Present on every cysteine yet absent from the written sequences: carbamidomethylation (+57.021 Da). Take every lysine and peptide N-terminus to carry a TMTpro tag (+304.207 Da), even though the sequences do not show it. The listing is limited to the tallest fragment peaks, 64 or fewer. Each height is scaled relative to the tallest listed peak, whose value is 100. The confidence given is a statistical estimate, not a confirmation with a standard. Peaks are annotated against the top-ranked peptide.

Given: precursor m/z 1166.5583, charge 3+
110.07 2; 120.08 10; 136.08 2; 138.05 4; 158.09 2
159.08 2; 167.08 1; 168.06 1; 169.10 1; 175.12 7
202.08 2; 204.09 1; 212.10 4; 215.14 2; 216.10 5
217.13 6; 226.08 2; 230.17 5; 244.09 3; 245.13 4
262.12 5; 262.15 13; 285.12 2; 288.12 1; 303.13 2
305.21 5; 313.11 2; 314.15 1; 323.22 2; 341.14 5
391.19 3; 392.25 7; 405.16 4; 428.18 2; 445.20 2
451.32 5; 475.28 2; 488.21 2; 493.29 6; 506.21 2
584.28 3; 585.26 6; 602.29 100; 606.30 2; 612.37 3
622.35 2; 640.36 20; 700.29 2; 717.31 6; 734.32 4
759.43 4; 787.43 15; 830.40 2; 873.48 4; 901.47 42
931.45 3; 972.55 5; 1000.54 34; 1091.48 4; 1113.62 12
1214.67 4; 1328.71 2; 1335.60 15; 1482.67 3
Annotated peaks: 602.29 [y5], 901.47 [b5], 1000.54 [b6], 640.36 [b3], 1335.60 [y11], 787.43 [b4], 262.15 [y2], 1113.62 [b7], 120.08 [imm. F], 175.12 [y1], 392.25 [b1], 493.29 [b2], 585.26 [y5-17], 717.31 [y6], 972.55 [a6], 216.10 [int(TN)], 262.12 [int(FN)], 305.21 [intact tag], 341.14 [int(PNE)], 212.10 [int(PN)], 1091.48 [y9], 759.43 [a4], 873.48 [a5], 1214.67 [b8], 734.32 [int(PFCTID)], 245.13 [y2-17], 405.16 [int(PFC)], 931.45 [y8], 612.37 [a3], 584.28 [y5-18], 244.09 [int(EN)], 391.19 [y3], 1482.67 [y12], 700.29 [y6-17], 1328.71 [b9], 622.35 [b3-18], 428.18 [int(PNES)], 158.09 [y1-17], 159.08 [int(AS)], 202.08 [int(NS)], 285.12 [int(TNS-18)], 830.40 [y7], 506.21 [int(PFCT)], 475.28 [b2-18], 488.21 [y4-17], 215.14 [int(LT)], 226.08 [int(EN-18)], 303.13 [int(TNS)], 288.12 [int(SAE)]
Proposed peptide: STFFNVLTNSQASAENFPFCTIDPNESR
Confidence in the match: secure, 99%
Runners-up: -
PTMs: only the fixed ones
Precursor error: +0.0 ppm
Matched intensity: 91%
Backbone bonds with an ion: 19 of 27

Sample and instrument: The origin of the sample is Mus musculus. Sample details: material: chondrocytes; extract: total protein (unenriched); fraction: 01. Proteins were digested with trypsin. Data acquired on Orbitrap Fusion Lumos.